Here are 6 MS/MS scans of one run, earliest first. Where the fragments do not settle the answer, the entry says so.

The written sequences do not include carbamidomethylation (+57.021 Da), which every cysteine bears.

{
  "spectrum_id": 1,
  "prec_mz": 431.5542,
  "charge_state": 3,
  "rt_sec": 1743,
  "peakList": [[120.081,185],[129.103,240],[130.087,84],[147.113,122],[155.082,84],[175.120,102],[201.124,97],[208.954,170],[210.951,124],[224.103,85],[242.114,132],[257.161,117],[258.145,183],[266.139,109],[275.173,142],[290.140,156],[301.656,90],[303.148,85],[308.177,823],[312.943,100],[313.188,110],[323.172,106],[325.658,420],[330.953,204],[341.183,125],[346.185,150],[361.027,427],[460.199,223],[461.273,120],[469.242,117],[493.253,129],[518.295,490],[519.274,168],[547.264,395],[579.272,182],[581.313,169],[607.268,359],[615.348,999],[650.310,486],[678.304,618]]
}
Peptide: MGRDFAPGSVQK - 99%
Chemical formula: C55H89N17O17S
Annotated peaks: 147.113 = y1; 275.173 = y2; 461.273 = y4; 518.295 = y5; 615.348 = y6; 308.177 = y6^2; 460.199 = b4; 607.268 = b5; 678.304 = b6; 129.103 = y1-18; 130.087 = y1-17; 257.161 = y2-18; 258.145 = y2-17; 579.272 = a5; 650.310 = a6; 155.082 = internal-PG; 224.103 = internal-PGS-18; 242.114 = internal-PGS; 341.183 = internal-PGSV; 469.242 = internal-PGSVQ; 120.081 = imm(F)

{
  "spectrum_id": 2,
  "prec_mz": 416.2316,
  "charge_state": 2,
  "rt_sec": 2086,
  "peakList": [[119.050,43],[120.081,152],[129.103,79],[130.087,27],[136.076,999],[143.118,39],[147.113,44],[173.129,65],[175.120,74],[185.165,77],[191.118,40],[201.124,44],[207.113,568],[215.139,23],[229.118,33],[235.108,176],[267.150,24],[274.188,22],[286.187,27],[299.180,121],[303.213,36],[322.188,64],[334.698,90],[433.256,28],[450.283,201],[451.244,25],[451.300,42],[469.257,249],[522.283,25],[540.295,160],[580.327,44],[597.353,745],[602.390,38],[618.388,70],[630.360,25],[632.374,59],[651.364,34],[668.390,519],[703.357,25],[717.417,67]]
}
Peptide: YAFFRK - 99%
Chemical formula: C42H58N10O8
Annotated peaks: 147.113 = y1; 303.213 = y2; 450.283 = y3; 597.353 = y4; 299.180 = y4^2; 668.390 = y5; 334.698 = y5^2; 235.108 = b2; 129.103 = y1-18; 130.087 = y1-17; 286.187 = y2-17; 433.256 = y3-17; 580.327 = y4-17; 651.364 = y5-17; 207.113 = a2; 451.244 = internal-FFR; 522.283 = internal-AFFR; 120.081 = imm(F); 136.076 = imm(Y)

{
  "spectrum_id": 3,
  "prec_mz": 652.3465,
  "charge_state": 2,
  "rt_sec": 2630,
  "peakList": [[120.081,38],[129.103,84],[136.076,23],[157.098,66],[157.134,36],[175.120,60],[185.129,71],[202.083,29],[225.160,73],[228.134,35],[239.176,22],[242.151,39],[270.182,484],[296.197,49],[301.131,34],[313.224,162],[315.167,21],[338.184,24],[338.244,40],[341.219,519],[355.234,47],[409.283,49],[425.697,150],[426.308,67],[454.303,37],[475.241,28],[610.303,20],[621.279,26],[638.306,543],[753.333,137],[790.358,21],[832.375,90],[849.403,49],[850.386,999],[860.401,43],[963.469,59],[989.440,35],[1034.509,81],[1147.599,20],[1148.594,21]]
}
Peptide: GVLAIPN(+0.98)YHYR - 99%
Chemical formula: C61H90N16O16
Annotated peaks: 175.120 = y1; 338.184 = y2; 475.241 = y3; 638.306 = y4; 753.333 = y5; 850.386 = y6; 425.697 = y6^2; 963.469 = y7; 1034.509 = y8; 1147.599 = y9; 157.098 = b2; 270.182 = b3; 341.219 = b4; 454.303 = b5; 621.279 = y4-17; 129.103 = a2; 313.224 = a4; 426.308 = a5; 157.134 = internal-LA-28; 185.129 = internal-LA; 301.131 = internal-YH; 136.076 = imm(Y); 1148.594 = y9 13C

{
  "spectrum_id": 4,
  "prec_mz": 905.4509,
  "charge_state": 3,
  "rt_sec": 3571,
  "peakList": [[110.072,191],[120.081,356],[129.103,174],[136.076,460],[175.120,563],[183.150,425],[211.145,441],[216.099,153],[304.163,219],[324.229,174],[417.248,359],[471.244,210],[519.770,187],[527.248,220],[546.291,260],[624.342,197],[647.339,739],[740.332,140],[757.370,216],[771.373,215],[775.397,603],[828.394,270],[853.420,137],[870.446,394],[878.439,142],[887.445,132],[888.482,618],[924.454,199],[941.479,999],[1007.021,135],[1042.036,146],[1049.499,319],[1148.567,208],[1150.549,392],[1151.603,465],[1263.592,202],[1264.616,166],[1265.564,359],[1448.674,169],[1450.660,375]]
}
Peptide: LPVTNDMVAPLLGQDTCLQ(+0.98)TELER - 75%; alternatively LPVTNDMVAPLLGQ(+0.98)DTCLQTELER - 25%
Same sequence; the site is what is uncertain.
Annotated peaks (first sequence): 175.120 = y1; 304.163 = y2; 417.248 = y3; 546.291 = y4; 647.339 = y5; 1049.499 = y8; 1150.549 = y9; 1265.564 = y10; 1450.660 = y12; 887.445 = y15^2; 211.145 = b2; 771.373 = b7; 870.446 = b8; 941.479 = b9; 878.439 = y15-18^2; 853.420 = b8-17; 924.454 = b9-17; 183.150 = a2; 216.099 = internal-TN; 324.229 = internal-PLL; 527.248 = internal-PVTND; 624.342 = internal-PLLGQD

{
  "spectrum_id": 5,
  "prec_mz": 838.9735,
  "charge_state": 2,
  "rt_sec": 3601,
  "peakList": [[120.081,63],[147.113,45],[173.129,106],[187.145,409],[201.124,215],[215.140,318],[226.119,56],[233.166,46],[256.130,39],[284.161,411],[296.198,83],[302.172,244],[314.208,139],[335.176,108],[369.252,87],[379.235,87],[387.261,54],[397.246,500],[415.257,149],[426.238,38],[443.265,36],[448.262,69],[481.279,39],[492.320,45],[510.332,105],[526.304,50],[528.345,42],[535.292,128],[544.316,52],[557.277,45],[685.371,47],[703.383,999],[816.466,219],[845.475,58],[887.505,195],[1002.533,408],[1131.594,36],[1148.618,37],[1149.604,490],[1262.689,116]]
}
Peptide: TISLLFN(+0.98)AIPASLGMK - 99%
Chemical formula: C77H129N17O22S
Annotated peaks: 147.113 = y1; 335.176 = y3; 448.262 = y4; 535.292 = y5; 703.383 = y7; 816.466 = y8; 887.505 = y9; 1002.533 = y10; 1149.604 = y11; 1262.689 = y12; 215.140 = b2; 302.172 = b3; 415.257 = b4; 528.345 = b5; 685.371 = y7-18; 1131.594 = y11-18; 284.161 = b3-18; 397.246 = b4-18; 510.332 = b5-18; 187.145 = a2; 387.261 = a4; 173.129 = internal-IS-28; 201.124 = internal-IS; 256.130 = internal-PAS; 296.198 = internal-ISL-18; 314.208 = internal-ISL; 426.238 = internal-PASLG; 557.277 = internal-PASLGM; 120.081 = imm(F)

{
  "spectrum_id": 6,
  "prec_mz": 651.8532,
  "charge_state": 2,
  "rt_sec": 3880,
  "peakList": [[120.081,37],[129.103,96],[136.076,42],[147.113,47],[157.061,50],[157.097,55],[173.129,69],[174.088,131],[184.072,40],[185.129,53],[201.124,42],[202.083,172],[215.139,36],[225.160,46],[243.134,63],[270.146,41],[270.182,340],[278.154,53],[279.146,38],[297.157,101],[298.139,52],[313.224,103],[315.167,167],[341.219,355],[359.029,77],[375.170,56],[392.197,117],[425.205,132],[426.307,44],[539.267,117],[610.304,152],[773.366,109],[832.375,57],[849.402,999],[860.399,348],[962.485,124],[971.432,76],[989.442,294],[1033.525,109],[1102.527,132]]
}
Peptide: GVLAIPNYHYR - 90%
Chemical formula: C61H91N17O15
Annotated peaks: 849.402 = y6; 425.205 = y6^2; 962.485 = y7; 1033.525 = y8; 157.097 = b2; 270.182 = b3; 341.219 = b4; 832.375 = y6-17; 129.103 = a2; 313.224 = a4; 185.129 = internal-LA; 375.170 = internal-PNY; 136.076 = imm(Y)

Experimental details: Sample: Homo sapiens. Enzyme used for proteolysis: trypsin. Which fragmentation method? HCD.